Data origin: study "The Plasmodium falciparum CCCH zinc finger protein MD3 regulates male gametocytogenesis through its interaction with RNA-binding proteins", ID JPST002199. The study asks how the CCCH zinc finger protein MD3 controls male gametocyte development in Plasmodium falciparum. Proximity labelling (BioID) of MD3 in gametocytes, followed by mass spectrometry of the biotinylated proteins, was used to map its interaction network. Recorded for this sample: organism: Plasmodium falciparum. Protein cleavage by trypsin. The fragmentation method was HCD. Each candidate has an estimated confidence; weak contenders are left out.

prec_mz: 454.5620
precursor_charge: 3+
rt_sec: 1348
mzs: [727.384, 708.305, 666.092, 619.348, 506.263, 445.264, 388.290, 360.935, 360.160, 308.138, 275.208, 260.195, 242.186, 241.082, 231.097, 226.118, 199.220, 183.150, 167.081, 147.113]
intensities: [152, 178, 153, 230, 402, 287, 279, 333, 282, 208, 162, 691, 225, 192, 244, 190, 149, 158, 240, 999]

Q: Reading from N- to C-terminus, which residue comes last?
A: K = lysine.

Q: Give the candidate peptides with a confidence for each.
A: NKEDQQIMDIK
ID confidence: secure, 99%

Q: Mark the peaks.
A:
y_1	147.113
b_2-17	226.118
y_2-18	242.186
y_2	260.195
b_5^2	308.138
int. IMD	360.160
y_4	506.263
y_5	619.348